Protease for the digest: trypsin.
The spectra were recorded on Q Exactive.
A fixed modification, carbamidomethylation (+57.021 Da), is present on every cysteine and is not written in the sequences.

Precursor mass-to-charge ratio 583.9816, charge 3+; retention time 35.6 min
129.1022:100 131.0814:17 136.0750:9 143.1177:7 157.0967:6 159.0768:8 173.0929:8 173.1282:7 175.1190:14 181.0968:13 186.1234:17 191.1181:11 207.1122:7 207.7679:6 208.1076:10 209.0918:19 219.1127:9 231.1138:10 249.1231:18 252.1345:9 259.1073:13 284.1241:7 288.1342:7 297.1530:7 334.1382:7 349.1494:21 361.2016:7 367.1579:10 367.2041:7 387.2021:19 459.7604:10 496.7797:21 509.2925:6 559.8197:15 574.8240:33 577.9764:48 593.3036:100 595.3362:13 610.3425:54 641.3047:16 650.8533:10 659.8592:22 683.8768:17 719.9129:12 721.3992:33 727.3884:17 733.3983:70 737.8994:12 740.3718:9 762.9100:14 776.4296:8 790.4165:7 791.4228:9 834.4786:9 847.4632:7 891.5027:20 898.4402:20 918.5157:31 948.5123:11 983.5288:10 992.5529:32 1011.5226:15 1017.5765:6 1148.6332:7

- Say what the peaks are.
  y1 +R 175.12, y5 593.30, y6 +K 721.40, y6^2+ 361.20, y7 +I 834.48, y8 +G 891.50, y9 +T 992.55, y9^2+ 496.78, y11 +GV 1148.63, y11^2+ 574.82, y12^2+ +A 610.34, y13^2+ +F 683.88, y14^2+ +S 727.39, y15^2+ +A 762.91, b3 +QPA 297.15, b2-18 208.11, b2-17 209.09, b4-17 367.16, b7-18 641.30, b8-18 740.37, b10-18 898.44, b11-18 1011.52, prec-18^3+ 577.98, GV-28 internal 129.10, AS-28 internal 131.08, GV internal 157.10, AS internal 159.08, FA-28 internal 191.12, FA internal 219.11, Y immonium 136.08

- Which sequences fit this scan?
  QPASFAGVTGIKPTYGR
ID confidence: firm, 99%
Could also be: n/a

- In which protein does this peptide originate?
  Glutamyl-tRNA(Gln) amidotransferase subunit A (gatA, A0AAQ0F7X7, Burkholderia cepacia), residues 177 to 193; the same sequence is also encoded elsewhere (other genes: 2).

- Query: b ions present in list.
  b3.

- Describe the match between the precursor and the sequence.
  Error +1.1 ppm vs. calculated m/z 583.9809.